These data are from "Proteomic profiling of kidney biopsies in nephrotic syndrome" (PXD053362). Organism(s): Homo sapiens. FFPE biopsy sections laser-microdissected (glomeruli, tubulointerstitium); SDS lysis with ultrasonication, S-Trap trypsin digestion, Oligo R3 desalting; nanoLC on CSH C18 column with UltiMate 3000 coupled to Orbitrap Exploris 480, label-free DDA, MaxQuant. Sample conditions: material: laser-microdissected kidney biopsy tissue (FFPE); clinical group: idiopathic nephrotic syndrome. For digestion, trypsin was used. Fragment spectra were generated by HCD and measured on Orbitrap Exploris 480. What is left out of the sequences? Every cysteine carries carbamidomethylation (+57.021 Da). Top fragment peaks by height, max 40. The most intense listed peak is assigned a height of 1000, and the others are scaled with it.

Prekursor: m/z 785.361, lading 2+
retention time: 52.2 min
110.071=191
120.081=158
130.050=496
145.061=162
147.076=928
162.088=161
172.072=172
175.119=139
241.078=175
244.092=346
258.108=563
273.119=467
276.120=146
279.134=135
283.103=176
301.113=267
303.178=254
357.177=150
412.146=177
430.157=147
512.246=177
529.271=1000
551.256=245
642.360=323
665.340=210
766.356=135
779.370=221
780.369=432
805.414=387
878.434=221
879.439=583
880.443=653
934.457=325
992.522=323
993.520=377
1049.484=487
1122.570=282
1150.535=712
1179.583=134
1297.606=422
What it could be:
  SGQFTDEYLPEQR (0.99)
Molecular formula: C68H100N18O25
Matched intensity: 38%
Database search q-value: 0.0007
Protein: Nidogen-2 (NID2, Q14112)
Protein positions: 1345-1357
Organism: Homo sapiens
Neutral mass: 1568.707 Da
Residues whose order the peaks leave open: S1-G2, P10-E11
What each peak is: [(120.081, "immonium F"), (145.061, "b(2)+"), (175.119, "y(1)+"), (273.119, "b(3)+"), (303.178, "y(2)+"), (512.246, "y(4)-NH3+"), (529.271, "y(4)+"), (642.360, "y(5)+"), (805.414, "y(6)+"), (934.457, "y(7)+"), (1049.484, "y(8)+"), (1150.535, "y(9)+"), (1297.606, "y(10)+")]